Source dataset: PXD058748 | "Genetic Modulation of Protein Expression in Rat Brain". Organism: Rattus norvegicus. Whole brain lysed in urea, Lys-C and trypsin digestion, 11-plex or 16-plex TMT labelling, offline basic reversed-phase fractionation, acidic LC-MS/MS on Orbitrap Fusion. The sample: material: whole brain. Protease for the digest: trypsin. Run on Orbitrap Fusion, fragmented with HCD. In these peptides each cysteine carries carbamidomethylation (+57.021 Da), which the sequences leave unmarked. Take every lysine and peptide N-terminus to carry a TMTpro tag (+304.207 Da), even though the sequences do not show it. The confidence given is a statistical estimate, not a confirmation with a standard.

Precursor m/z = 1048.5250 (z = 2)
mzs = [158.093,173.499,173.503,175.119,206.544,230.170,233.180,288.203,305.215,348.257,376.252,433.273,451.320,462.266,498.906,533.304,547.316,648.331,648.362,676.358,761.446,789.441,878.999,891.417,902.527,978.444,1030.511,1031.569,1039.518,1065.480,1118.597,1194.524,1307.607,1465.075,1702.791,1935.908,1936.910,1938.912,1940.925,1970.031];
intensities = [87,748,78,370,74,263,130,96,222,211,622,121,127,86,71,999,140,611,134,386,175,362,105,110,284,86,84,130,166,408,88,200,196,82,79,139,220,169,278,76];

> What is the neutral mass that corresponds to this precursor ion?
In daltons, 2095.035, from (m/z − 1.00728) × 2.

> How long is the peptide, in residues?
It contains 18 residues.

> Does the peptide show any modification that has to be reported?
Negative.

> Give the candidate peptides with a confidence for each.
AGNELLESSAGDDASSLR - secure

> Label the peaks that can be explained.
158.093 is y1-NH3; 175.119 is y1; 288.203 is y2; 305.215 is whole tag; 348.257 is a1; 376.252 is b1; 433.273 is b2; 462.266 is y4; 533.304 is y5; 547.316 is b3; 648.331 is y6; 648.362 is a4; 676.358 is b4; 761.446 is a5; 789.441 is b5; 891.417 is y9; 902.527 is b6; 978.444 is y10; 1031.569 is b7; 1039.518 is p-H2O++; 1065.480 is y11; 1118.597 is b8; 1194.524 is y12; 1307.607 is y13; 1702.791 is y17-H2O

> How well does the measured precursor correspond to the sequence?
From the calculated m/z, 1048.5250, an error of 0.0 ppm follows.